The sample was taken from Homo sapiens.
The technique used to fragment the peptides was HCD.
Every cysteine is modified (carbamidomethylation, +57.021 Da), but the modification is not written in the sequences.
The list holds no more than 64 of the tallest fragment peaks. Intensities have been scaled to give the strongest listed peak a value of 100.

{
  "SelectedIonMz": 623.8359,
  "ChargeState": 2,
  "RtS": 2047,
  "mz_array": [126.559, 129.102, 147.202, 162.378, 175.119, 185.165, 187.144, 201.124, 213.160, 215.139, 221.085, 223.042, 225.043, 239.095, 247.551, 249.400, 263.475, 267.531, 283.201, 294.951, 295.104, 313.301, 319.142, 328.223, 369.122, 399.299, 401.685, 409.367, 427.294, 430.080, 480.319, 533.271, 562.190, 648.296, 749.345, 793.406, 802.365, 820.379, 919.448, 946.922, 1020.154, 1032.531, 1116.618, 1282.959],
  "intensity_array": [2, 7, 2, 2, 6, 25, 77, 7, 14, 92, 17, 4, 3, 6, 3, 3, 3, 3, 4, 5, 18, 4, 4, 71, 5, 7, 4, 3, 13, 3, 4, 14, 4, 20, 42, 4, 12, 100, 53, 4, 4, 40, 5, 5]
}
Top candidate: TLLVATDQTER (0.99)
PTMs: none
Formula: C52H91N15O20
Theoretical neutral mass: 1245.6565 Da
Cleavages seen: 7 of 10
Taxon: Homo sapiens
Residues the ladder does not order: T1-L2, Q8-E10
Peak annotations: y7 (820.379); b2 (215.139); a2 (187.144); b3 (328.223); y8 (919.448); y6 (749.345); y9 (1032.531); int(LV-CO) (185.165); y5 (648.296); int(LV) (213.160); y4 (533.271); b4 (427.294); y7-H2O (802.365); a4 (399.299); y1 (175.119); y7-H2O^2 (401.685); b5-H2O (480.319)